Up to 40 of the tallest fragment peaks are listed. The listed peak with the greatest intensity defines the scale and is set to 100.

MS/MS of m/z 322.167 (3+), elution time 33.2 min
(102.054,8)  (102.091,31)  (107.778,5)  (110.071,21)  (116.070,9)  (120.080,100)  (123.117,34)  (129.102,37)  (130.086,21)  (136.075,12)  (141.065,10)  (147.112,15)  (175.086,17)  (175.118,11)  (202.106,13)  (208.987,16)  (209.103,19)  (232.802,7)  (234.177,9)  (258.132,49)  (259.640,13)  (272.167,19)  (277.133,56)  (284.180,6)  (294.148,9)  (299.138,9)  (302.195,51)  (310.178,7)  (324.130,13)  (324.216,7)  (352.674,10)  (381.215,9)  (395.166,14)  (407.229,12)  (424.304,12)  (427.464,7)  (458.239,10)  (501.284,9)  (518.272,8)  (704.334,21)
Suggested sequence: LFGEHAYK
Est. probability: 0.99
Modified residues: none | Explained intensity: 41% | Cleavages seen: 5 of 7 | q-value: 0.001 | Source protein: 3-oxoacyl-[acyl-carrier-protein] synthase 2 (fabF, A0ABX6JJK4) | Protein positions: 319-326 | Organism: Blautia producta | Measured neutral mass: 963.479 Da | Order not fixed by the main ion series: L1-F2, G3-E4
Identified fragments:
- 147.11: y1
- 310.18: y2
- 381.22: y3
- 518.27: y4
- 259.64: y4++
- 704.33: y6
- 352.67: y6++
- 129.10: y1-H2O
- 130.09: y1-NH3
- 324.13: internal GEH
- 395.17: internal GEHA
- 102.05: immonium E
- 110.07: immonium H
- 120.08: immonium F
- 136.08: immonium Y

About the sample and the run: The sample derives from Blautia producta ATCC 27340 = DSM 2950. Recorded for this sample: strain: DSM 2950; genome: CP039126; material: cells; time: exponential phase; medium: YCFA; extract: low-molecular-weight fraction, basic depletion (ACN/TEAB). The sample was digested using trypsin. Precursor fragmentation: HCD.